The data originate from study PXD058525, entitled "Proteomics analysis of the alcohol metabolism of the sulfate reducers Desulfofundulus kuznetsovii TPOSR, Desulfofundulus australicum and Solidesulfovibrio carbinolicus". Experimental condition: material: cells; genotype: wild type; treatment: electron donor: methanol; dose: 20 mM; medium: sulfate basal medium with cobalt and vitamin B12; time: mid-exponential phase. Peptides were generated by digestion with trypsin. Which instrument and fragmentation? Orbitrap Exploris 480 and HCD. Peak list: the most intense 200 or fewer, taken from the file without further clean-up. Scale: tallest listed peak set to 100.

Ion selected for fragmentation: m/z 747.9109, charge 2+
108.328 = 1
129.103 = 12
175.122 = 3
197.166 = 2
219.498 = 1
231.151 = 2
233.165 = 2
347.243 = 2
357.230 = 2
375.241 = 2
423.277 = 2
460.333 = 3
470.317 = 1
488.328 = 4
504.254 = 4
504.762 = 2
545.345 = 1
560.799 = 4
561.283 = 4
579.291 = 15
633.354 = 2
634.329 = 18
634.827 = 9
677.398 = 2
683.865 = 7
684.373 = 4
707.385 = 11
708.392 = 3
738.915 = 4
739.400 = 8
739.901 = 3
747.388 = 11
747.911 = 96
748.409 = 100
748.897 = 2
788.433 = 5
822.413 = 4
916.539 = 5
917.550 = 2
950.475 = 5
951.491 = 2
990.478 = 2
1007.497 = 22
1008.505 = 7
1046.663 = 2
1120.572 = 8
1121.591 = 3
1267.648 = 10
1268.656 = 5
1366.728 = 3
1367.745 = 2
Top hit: KVFLGQDKPGYSR - almost certain, 99%
Modified residues: none
Chemical formula: C68H107N19O19
Matched intensity: 88%
Bond coverage: 9 of 12
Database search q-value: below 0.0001
Protein: Alanine--tRNA ligase (alaS, A0A4P6HHZ8)
Ions assigned: 175.122: y1, 579.291: y5, 707.385: y6, 822.413: y7, 950.475: y8, 1007.497: y9, 504.254: y9(2+), 1120.572: y10, 560.799: y10(2+), 1267.648: y11, 634.329: y11(2+), 1366.728: y12, 683.865: y12(2+), 375.241: b3, 488.328: b4, 545.345: b5, 788.433: b7, 916.539: b8, 561.283: y5-H2O, 990.478: y9-NH3, 357.230: b3-H2O, 470.317: b4-H2O, 347.243: a3, 460.333: a4, 738.915: precursor-H2O(2+), 739.400: precursor-NH3(2+), 747.911: precursor(2+), 634.827: y11(2+)+i, 708.392: y6+i, 739.901: precursor-NH3(2+)+i, 748.409: precursor(2+)+i, 917.550: b8+i, 1008.505: y9+i, 1268.656: y11+i